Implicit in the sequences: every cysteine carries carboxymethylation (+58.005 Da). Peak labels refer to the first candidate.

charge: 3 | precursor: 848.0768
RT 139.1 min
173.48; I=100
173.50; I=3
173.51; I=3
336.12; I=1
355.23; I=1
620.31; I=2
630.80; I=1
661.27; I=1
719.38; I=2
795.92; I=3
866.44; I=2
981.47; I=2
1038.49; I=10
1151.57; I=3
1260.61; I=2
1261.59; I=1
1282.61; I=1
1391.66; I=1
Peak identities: {"620.31": "y5", "719.38": "y6", "866.44": "y7", "981.47": "y8", "1038.49": "y9", "1151.57": "y10", "1282.61": "y11", "355.23": "b3", "1260.61": "b12", "1391.66": "b13"}
What it could be:
1. ILQSSPEVGYDAMLGDFVNMVEK (high, 90%)
Elemental formula: C112H176N26O37S2
Precursor error: -1.8 ppm
Explained intensity: 19%
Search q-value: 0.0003
Observed mass: 2541.209 Da
Order not shown by the fragments: I1-Q3, S4-A12, N19-K23

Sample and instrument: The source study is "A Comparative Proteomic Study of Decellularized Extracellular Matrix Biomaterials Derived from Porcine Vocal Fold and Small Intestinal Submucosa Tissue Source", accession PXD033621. The sample analysed here came from Sus scrofa. Proteolysis was carried out with trypsin. The mass spectrometer was Orbitrap Fusion.